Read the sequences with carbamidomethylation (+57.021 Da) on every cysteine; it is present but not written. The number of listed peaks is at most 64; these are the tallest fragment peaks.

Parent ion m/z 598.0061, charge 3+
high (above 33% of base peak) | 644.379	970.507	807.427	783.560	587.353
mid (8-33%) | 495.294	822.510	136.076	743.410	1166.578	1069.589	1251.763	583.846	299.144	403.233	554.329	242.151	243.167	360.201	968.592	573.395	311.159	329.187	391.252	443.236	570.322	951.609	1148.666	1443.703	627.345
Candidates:
- TLGGILAPVYYGALIDR (good)
Modifications: none
Molecular formula: C84H134N20O23
Calculated mass: 1790.9931 Da
Matched intensity: 55%
Cleavages seen: 7 of 16
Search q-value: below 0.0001
From protein: Solute carrier organic anion transporter family member 1B2 (Slco1b2, Q9JJL3)
Position in protein: 577-593
Organism: Mus musculus
Neutral mass: 1790.996 Da
Stretches of unproven order: T1-G4, I5-P8, A13-L14, I15-R17
Fragment ions: imm Y (136.076); int GAL (242.151); b4 (329.187); y3 (403.233); y5-NH3 (570.322); y5 (587.353); y6-NH3 (627.345); y6 (644.379); y7 (807.427); b9 (822.510); y8 (970.507); y9 (1069.589); b11 (1148.666)

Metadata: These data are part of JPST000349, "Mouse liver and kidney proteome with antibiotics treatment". Sample organism: Mus musculus. Enzyme used for proteolysis: trypsin. The data come from TripleTOF 5600.